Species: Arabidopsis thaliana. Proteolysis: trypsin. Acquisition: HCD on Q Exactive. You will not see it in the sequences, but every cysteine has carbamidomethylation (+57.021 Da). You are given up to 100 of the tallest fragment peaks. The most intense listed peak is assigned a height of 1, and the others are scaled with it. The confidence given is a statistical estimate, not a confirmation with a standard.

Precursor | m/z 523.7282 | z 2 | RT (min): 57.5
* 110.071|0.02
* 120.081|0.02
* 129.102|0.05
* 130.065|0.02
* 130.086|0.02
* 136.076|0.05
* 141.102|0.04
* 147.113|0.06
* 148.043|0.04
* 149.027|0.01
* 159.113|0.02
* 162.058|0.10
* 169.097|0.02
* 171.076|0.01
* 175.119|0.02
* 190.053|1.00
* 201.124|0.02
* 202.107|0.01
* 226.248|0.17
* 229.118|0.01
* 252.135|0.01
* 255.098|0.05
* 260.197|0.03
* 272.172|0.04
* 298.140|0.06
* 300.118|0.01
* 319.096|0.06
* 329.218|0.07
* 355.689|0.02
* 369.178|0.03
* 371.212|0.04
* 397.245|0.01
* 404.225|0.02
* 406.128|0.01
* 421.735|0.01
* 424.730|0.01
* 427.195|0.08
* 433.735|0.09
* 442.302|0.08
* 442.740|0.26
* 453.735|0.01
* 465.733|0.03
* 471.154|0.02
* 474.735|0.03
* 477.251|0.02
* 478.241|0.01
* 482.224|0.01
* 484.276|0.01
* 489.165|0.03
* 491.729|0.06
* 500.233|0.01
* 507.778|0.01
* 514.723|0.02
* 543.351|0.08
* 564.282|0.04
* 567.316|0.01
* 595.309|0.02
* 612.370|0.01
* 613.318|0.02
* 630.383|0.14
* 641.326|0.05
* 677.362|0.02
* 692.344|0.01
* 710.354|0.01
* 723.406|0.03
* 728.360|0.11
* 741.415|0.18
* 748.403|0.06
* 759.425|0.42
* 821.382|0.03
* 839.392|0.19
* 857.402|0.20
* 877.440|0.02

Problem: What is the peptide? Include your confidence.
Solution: [Acetyl]-M[Oxidation]ESTIS[Phospho]LK
Match confidence: secure, 99%
Alternatives: none

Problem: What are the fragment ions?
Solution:
b1 190.05
y7-98 759.43
y7 857.40
y7-18 839.39
y6-98 630.38
y6 728.36
a1 162.06
y5-98 543.35
y4-98 442.30
y3 427.20
y3-98 329.22
p-64(2+) 491.73
b2 319.10
y1 147.11
y1-18 129.10
y5 641.33
b2-64 255.10
b4-18 489.17
y2 260.20
p-98(2+) 474.74
y1-17 130.09
p-18(2+) 514.72
y6-18 710.35
b3 406.13

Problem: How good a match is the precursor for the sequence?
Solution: The theoretical value, m/z 523.7274, yields a relative error of +1.5 ppm.